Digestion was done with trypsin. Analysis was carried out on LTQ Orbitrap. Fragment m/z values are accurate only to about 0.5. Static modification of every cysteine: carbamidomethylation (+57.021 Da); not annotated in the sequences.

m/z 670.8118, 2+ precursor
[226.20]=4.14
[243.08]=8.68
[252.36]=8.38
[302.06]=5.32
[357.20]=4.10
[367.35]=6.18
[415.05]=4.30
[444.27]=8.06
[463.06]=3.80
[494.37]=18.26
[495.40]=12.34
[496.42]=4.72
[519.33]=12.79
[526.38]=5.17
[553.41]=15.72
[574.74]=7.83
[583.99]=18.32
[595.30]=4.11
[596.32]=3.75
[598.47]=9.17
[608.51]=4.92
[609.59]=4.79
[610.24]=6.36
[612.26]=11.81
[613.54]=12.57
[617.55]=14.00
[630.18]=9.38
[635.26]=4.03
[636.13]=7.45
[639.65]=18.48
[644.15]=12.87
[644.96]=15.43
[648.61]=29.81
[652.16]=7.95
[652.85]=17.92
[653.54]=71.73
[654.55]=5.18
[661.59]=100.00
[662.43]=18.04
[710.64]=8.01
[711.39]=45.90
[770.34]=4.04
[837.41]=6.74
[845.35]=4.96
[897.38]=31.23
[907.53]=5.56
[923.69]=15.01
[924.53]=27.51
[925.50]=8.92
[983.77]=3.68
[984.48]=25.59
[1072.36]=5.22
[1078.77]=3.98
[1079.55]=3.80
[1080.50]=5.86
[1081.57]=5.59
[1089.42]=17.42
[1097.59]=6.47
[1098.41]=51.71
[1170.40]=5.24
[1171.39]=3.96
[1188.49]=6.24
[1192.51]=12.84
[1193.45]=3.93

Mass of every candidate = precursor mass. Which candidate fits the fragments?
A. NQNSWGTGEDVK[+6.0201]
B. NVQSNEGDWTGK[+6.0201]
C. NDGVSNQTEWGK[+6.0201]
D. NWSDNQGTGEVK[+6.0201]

A, that is, NQNSWGTGEDVK[+6.0201]. Matching the b and y ions to the spectrum gives 17 for A, 3 for B, 2 for C and 6 for D.

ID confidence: 99%
Peaks accounted for:
ion	m/z
precursor-H2O++	661.59
y10	1098.41
y7	711.39
y8	897.38
y9	984.48
b10	1089.42
y5	553.41
b5-H2O	612.26
b5	630.18
b2	243.08
y2	252.36
b4	444.27
b11	1188.49
y3	367.35
y10-H2O	1080.50
b11-H2O	1170.40
b10-NH3	1072.36
b8	845.35
b2-NH3	226.20
b3	357.20
b7-H2O	770.34